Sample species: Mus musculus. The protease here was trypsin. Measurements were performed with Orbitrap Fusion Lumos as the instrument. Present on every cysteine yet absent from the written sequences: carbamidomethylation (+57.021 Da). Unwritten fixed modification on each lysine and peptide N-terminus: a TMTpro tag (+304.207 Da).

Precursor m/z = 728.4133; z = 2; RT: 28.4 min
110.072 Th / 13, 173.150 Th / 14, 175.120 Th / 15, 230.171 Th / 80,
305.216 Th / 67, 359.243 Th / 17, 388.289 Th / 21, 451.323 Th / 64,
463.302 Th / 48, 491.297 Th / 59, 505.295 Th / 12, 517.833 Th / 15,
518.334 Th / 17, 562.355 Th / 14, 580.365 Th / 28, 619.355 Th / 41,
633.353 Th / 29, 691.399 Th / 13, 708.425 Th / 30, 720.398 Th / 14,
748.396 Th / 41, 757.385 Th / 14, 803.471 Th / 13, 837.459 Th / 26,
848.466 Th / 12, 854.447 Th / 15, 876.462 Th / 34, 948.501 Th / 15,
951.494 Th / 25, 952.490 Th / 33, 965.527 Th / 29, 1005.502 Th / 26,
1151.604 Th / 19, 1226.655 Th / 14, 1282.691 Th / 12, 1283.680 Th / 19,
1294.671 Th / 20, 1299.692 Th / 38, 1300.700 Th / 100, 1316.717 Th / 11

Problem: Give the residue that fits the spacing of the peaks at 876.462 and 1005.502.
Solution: Gap of 129.040 observed, consistent with residue mass 129.043 for glutamate (E).

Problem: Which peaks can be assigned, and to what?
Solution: 305.216 tag ion, 451.323 y1, 463.302 a1, 491.297 b1, 562.355 y2-H2O, 580.365 y2, 619.355 b2, 691.399 y4-NH3, 708.425 y4, 720.398 a3, 748.396 b3, 848.466 a5, 876.462 b5, 948.501 y6-NH3, 965.527 y6, 1005.502 b6

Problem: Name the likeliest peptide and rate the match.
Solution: WQEGAEK
Confidence in the match: 0.99

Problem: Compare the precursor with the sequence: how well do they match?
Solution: Computed m/z 728.4080, giving +7.3 ppm error.